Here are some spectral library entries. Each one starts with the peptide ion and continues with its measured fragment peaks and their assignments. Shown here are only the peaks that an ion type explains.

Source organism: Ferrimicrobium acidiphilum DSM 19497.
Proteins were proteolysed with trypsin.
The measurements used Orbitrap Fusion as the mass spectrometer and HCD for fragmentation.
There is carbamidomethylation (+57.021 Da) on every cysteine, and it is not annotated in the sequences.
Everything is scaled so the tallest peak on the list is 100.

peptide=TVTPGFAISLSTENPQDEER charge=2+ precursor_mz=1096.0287
173.128 19 a2
201.123 23 b2
486.269 11 PGFAI internal
773.327 15 y6
787.432 14 b8
887.393 21 y7
945.451 100 y17++
995.974 19 y18++
1117.493 20 y9
1204.523 48 y10
1317.591 24 y11
1404.627 67 y12
1517.721 19 y13
1588.743 14 y14
1889.912 19 y17
Conf.: 0.99